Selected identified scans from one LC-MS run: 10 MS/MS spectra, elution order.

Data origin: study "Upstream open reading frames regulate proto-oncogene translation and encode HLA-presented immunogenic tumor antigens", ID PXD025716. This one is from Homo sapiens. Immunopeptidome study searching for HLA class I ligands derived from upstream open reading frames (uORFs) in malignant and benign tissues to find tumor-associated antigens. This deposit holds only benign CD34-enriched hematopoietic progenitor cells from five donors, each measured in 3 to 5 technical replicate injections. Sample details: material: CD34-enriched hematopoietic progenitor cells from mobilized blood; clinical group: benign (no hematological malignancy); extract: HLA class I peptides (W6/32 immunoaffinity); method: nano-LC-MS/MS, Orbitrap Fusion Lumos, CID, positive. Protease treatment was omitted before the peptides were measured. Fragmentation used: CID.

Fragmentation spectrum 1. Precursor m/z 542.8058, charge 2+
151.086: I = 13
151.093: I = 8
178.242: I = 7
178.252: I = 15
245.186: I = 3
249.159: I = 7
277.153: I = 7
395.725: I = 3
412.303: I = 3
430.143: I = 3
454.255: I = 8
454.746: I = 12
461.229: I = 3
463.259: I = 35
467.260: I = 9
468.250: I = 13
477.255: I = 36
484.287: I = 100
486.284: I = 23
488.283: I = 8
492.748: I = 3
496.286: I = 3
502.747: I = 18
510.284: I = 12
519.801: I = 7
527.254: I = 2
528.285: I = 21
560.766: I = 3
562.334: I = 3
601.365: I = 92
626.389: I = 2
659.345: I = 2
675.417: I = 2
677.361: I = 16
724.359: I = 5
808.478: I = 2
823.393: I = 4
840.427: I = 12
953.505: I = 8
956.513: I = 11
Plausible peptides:
- KTKGFDYLL, probability 0.99
Calculated mass: 1083.5964 Da | Precursor error: +0.6 ppm | Protein: Eukaryotic elongation factor 2 kinase (EEF2K, O00418) | Precursor neutral mass: 1083.597 Da
Peak identities:
  477.255 b8(2+)
  677.361 b6
  468.250 b8-18(2+)
  840.427 b7
  956.513 y8
  953.505 b8
  823.393 b7-17
  245.186 y2
  562.334 b5
  659.345 b6-18

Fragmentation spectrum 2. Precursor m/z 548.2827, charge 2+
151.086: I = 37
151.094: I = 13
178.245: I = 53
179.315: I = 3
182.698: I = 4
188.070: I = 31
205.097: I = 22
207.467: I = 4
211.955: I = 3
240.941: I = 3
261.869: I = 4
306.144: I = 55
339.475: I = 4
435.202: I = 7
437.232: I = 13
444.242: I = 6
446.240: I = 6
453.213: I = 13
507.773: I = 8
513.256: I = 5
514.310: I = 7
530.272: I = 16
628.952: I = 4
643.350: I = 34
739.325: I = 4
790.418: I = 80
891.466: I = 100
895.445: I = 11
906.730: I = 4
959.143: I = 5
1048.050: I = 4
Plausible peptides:
- TVRNATFTW, probability 0.99
Calculated mass: 1094.5509 Da | Precursor error: -0.0 ppm | Protein: Multidrug resistance-associated protein 1 (ABCC1, P33527) | Precursor neutral mass: 1094.551 Da
Peak identities:
  891.466 b8
  790.418 b7
  306.144 y2
  643.350 b6
  205.097 y1
  437.232 b8-18(2+)
  453.213 y3
  895.445 y7
  435.202 y3-18
  446.240 b8(2+)

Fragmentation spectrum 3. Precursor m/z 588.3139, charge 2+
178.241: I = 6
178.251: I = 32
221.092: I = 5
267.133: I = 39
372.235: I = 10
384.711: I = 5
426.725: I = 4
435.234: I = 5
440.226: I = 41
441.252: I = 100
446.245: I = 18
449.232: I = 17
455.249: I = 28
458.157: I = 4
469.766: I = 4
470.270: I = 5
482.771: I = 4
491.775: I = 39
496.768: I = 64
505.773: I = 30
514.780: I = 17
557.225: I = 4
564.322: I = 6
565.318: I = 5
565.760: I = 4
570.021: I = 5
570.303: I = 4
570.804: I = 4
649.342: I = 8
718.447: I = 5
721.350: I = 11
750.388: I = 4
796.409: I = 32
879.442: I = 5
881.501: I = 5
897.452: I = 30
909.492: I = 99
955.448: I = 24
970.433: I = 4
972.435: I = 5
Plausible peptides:
- RSKGYGFITF, probability 0.99
Calculated mass: 1174.6135 Da | Precursor error: -0.2 ppm | Precursor neutral mass: 1174.613 Da
Peak identities:
  909.492 b8
  496.768 b9-18(2+)
  267.133 y2
  796.409 b7
  505.773 b9(2+)
  455.249 b8(2+)
  446.245 b8-18(2+)
  372.235 b3
  649.342 b6
  221.092 int(GY)
  881.501 a8

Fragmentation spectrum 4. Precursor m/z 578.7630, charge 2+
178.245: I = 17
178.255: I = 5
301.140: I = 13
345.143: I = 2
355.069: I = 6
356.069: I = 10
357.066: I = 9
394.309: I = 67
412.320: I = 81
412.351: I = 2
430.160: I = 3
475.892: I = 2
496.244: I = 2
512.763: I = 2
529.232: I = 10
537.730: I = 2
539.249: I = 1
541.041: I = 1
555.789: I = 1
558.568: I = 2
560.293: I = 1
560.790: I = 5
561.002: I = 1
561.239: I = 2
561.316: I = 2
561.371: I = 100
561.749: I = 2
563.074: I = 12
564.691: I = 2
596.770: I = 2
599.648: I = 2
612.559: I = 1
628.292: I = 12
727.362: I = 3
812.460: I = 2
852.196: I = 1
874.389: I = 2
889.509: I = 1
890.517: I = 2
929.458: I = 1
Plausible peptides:
- NTDPSIVM[Oxidation]TY, probability 0.90
Calculated mass: 1155.5118 Da | Precursor error: -0.3 ppm | Protein: Anaphase-promoting complex subunit 1 (ANAPC1, Q9H1A4) | Precursor neutral mass: 1155.511 Da
Peak identities:
  628.292 b6
  529.232 y4
  727.362 b7
  430.160 y3
  874.389 b8

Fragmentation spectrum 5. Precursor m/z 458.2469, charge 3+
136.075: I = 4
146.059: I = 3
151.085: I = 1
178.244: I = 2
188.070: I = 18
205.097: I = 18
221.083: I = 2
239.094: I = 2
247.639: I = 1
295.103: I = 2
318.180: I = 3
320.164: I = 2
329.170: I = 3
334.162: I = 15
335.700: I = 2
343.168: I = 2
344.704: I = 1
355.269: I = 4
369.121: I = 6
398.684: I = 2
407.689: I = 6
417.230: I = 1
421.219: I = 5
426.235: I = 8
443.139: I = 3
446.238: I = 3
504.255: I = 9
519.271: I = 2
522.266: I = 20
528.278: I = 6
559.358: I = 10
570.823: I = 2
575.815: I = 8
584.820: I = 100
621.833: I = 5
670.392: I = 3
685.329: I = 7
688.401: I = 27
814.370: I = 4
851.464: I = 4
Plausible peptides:
- RTYTYEKLLW, probability 0.99
Calculated mass: 1371.7187 Da | Precursor error: +0.1 ppm | Protein: Catenin beta-1 (CTNNB1, P35222) | Precursor neutral mass: 1371.719 Da
Peak identities:
  584.820 b9(2+)
  688.401 y5
  522.266 b4
  205.097 y1
  334.162 b5-18(2+)
  559.358 y4
  504.255 b4-18
  426.235 y6(2+)
  575.815 b9-18(2+)
  685.329 b5
  528.278 b8(2+)
  407.689 b6(2+)
  421.219 b3
  814.370 b6
  851.464 y6
  355.269 int(KLL)
  136.075 imm(Y)
  670.392 y5-18
  318.180 y2
  343.168 b5(2+)
  335.700 y5-18(2+)
  398.684 b6-18(2+)
  519.271 b8-18(2+)
  344.704 y5(2+)
  417.230 y6-18(2+)

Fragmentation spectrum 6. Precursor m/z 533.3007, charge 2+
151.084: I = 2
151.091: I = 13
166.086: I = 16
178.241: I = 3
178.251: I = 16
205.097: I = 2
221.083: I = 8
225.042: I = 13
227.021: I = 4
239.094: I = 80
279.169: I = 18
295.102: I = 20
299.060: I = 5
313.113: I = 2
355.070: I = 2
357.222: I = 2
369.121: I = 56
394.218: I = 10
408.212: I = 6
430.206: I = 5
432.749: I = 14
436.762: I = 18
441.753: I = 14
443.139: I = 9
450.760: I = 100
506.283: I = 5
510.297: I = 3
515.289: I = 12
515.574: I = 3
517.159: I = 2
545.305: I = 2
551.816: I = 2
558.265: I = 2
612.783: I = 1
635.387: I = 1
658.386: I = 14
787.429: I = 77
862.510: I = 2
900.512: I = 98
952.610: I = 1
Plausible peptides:
- RSISTLELF, probability 0.99
Calculated mass: 1064.5866 Da | Precursor error: +0.2 ppm | Protein: Leucine-rich repeat-containing protein 41 (LRRC41, Q15345) | Precursor neutral mass: 1064.587 Da
Peak identities:
  450.760 b8(2+)
  900.512 b8
  787.429 b7
  279.169 y2
  166.086 y1
  441.753 b8-18(2+)
  658.386 b6
  394.218 b7(2+)
  408.212 y3
  545.305 b5
  357.222 b3

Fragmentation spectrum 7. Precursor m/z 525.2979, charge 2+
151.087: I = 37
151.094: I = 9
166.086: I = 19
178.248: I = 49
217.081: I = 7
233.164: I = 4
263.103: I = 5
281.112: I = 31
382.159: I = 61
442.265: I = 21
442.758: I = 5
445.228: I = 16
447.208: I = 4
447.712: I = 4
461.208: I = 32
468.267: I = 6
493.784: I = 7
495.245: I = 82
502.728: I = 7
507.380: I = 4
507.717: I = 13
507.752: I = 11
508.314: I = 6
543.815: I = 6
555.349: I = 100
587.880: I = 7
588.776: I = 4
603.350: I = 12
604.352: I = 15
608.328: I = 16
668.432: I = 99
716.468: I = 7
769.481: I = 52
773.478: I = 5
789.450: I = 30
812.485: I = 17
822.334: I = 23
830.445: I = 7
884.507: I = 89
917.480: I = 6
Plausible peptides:
- KALEIITDF, probability 0.99
Calculated mass: 1048.5805 Da | Precursor error: +0.7 ppm | Protein: General transcription factor 3C polypeptide 3 (GTF3C3, Q9Y5Q9) | Precursor neutral mass: 1048.581 Da
Peak identities:
  555.349 b5
  668.432 b6
  884.507 b8
  495.245 y4
  382.159 y3
  769.481 b7
  281.112 y2
  442.265 b4
  166.086 y1
  608.328 y5
  217.081 int(TD)
  263.103 y2-18
  442.758 b8(2+)

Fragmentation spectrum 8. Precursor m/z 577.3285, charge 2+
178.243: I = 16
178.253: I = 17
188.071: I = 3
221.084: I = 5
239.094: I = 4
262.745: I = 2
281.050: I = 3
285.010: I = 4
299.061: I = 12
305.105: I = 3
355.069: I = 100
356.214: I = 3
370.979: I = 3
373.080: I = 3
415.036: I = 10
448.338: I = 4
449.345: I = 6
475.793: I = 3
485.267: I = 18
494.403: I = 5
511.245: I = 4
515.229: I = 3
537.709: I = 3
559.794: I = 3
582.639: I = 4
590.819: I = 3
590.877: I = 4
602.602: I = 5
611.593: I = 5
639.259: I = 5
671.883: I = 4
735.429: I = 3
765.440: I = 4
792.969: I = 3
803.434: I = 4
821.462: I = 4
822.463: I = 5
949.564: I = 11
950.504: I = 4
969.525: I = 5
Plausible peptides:
- ALFSFRVKW, probability 0.90
Calculated mass: 1152.6444 Da | Precursor error: -1.7 ppm | Protein: Golgi apparatus membrane protein TVP23 homolog B (TVP23B, Q9NYZ1) | Precursor neutral mass: 1152.642 Da
Peak identities:
  485.267 y7(2+)
  949.564 b8
  969.525 y7
  822.463 y6
  821.462 b7
  735.429 y5

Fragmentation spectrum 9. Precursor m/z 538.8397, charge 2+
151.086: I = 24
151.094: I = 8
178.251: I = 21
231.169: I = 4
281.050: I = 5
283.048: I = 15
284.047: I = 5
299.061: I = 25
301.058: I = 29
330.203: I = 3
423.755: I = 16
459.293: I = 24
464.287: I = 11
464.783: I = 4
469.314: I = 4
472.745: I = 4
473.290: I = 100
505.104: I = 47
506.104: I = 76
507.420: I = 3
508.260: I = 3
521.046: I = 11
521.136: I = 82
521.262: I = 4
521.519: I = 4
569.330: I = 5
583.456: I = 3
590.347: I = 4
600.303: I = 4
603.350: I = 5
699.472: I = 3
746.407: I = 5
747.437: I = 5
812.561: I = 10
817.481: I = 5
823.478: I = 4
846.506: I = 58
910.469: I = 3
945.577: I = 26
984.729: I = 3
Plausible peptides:
- YTLKLQVVL, probability 0.99
Calculated mass: 1075.6641 Da | Precursor error: +0.7 ppm | Protein: Structural maintenance of chromosomes flexible hinge domain-containing protein 1 (SMCHD1, A6NHR9) | Precursor neutral mass: 1075.665 Da
Peak identities:
  473.290 b8(2+)
  846.506 b7
  945.577 b8
  423.755 b7(2+)
  464.287 b8-18(2+)
  812.561 y7
  747.437 b6
  231.169 y2
  469.314 int(KLQV)
  699.472 y6

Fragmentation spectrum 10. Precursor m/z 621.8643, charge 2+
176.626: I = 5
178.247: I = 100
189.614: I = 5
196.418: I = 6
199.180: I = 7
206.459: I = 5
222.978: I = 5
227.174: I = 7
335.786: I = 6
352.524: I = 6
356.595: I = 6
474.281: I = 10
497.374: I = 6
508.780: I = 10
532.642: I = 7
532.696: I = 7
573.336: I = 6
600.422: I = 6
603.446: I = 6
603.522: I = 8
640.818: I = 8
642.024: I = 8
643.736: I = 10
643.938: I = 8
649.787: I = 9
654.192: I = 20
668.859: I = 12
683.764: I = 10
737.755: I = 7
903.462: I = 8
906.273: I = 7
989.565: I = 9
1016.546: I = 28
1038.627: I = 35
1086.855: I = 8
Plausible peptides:
- LLLDSNIRLW, probability 0.90
Calculated mass: 1241.7132 Da | Precursor error: +0.7 ppm | Protein: ER membrane protein complex subunit 3 (EMC3, Q9P0I2) | Precursor neutral mass: 1241.714 Da
Peak identities:
  1038.627 b9
  1016.546 y8
  508.780 y8(2+)
  474.281 y3
  903.462 y7
  199.180 a2
  227.174 b2